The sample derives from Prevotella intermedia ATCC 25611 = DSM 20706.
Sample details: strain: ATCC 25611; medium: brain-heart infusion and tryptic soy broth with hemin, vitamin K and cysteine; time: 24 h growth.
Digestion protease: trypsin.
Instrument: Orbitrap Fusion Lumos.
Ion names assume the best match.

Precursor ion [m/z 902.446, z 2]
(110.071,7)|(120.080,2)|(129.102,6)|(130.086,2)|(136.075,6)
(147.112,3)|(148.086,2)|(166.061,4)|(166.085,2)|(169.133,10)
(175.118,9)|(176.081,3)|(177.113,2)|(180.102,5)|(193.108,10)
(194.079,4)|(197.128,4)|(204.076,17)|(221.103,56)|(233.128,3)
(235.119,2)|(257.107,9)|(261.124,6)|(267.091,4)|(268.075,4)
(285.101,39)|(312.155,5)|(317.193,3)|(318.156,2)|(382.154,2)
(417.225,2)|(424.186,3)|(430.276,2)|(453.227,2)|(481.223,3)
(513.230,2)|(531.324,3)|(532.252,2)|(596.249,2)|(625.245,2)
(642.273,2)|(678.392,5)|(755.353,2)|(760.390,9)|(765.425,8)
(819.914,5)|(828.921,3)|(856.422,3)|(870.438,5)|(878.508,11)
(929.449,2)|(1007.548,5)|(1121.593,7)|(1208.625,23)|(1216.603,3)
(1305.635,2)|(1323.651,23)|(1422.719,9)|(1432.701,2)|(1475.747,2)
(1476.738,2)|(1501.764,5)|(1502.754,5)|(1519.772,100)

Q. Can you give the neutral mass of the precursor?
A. It comes to 1802.877 Da, via (m/z − 1.00728) × 2.

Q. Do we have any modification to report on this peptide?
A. Yes. On the peptide: oxidation on M1.

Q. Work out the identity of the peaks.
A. 175.12 -> y1, 317.19 -> y3, 430.28 -> y4, 531.32 -> y5, 678.39 -> y6, 765.43 -> y7, 878.51 -> y8, 1007.55 -> y9, 1121.59 -> y10, 1208.63 -> y11, 1323.65 -> y12, 1422.72 -> y13, 1519.77 -> y14, 760.39 -> y14++, 828.92 -> y15++, 285.10 -> b2, 382.15 -> b3, 481.22 -> b4, 596.25 -> b5, 1305.64 -> y12-H2O, 1501.76 -> y14-H2O, 1502.75 -> y14-NH3, 819.91 -> y15-H2O++, 221.10 -> b2-CH4SO, 267.09 -> b2-H2O, 318.16 -> b3-CH4SO, 417.23 -> b4-CH4SO, 532.25 -> b5-CH4SO, 257.11 -> a2, 453.23 -> a4, 870.44 -> precursor-CH4SO++, 169.13 -> int(PV-CO), 197.13 -> int(PV), 235.12 -> int(HP), 312.16 -> int(PVD), 513.23 -> int(PVDSN), 642.27 -> int(PVDSNE), 110.07 -> imm H, 120.08 -> imm F

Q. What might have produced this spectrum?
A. M[+15.9949]HPVDSNELSFTLAAR (strong)

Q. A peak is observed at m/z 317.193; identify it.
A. The peak at m/z 317.193 is assigned to y3, which represents the last 3 residues (AAR), charge 1+.